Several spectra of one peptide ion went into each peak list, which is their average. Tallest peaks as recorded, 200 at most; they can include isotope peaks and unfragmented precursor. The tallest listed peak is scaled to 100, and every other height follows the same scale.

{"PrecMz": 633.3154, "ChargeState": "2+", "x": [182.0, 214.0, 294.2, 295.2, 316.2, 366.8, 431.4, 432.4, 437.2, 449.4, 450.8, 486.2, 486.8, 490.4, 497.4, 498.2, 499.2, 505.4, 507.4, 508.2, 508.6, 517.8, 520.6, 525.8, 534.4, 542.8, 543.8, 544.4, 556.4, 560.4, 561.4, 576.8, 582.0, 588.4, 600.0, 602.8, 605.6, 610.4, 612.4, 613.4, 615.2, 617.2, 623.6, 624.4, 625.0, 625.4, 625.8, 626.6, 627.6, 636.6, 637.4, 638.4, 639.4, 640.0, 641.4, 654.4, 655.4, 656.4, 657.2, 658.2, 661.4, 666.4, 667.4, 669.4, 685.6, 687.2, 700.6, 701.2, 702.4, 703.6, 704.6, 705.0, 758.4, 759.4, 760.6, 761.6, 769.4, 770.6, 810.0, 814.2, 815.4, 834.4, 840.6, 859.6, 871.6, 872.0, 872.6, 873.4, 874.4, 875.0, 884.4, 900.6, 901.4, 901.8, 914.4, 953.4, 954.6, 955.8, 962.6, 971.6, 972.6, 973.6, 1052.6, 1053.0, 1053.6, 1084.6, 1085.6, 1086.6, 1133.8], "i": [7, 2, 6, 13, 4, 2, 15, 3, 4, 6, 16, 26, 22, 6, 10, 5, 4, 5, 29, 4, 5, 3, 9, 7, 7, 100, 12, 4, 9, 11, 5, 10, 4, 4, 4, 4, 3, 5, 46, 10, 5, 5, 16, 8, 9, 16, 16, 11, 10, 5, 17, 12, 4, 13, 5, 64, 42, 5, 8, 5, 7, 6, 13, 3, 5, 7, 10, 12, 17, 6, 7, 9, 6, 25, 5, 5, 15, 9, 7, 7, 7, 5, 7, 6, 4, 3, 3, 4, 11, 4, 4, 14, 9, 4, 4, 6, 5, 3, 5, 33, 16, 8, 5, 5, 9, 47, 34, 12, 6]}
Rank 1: VNPPVFDMALY [99%]
Formula: C60H88N12O16S; Stretches of unproven order: V1-N2, P3-V5
Ion assignments:
  294.2 b3-NH3
  295.2 y2
  490.4 b5-NH3
  497.4 y4
  507.4 b5
  508.2 b5 isotope
  612.4 y5
  613.4 y5 isotope
  637.4 b6-NH3
  654.4 b6
  759.4 y6
  760.6 y6 isotope
  769.4 b7
  770.6 b7 isotope
  900.6 b8
  901.4 b8 isotope
  971.6 b9
  972.6 b9 isotope
  1052.6 y9
  1084.6 b10
  1085.6 b10 isotope

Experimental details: Sample species: Danio rerio. Fragmentation was carried out by CID. Fragment m/z values are accurate only to about 0.5.